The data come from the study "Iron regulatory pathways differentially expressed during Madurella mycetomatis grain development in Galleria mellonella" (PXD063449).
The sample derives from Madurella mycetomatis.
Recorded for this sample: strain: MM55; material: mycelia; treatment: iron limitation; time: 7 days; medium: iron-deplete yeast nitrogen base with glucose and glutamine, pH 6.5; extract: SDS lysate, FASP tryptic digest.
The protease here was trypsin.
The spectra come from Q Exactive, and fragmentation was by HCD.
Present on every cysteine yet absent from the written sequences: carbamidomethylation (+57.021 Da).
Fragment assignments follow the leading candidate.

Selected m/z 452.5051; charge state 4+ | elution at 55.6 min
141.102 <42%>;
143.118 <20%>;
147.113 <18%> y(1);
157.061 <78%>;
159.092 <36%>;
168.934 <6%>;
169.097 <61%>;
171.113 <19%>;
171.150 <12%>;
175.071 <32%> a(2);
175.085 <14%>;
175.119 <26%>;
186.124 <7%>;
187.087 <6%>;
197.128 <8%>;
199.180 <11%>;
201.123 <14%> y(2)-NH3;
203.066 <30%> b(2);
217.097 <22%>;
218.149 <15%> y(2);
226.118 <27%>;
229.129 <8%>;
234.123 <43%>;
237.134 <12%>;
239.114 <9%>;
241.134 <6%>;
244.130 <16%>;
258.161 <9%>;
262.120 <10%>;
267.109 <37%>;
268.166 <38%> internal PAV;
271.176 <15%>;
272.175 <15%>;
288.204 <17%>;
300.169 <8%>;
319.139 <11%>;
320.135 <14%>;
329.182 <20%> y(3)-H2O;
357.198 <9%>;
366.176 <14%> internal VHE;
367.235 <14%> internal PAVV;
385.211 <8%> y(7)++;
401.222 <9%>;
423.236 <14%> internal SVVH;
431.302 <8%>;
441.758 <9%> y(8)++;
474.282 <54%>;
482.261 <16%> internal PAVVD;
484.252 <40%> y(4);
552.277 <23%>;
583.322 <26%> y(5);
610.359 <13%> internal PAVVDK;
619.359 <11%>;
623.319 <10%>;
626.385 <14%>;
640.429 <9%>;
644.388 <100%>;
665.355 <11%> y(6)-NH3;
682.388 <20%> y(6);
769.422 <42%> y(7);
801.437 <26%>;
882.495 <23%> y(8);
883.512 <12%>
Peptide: SDPAVVDKIISVVHEAK (99%)
Formula: C80H135N21O26; Calculated mass: 1805.9887 Da; Precursor error: +1.4 ppm; Protein: Acetyl-coenzyme A synthetase (MMYC01_200730, A0A175WGR3); Protein positions: 640-656; Stretches of unproven order: S1-D2, P3-I9, H14-E15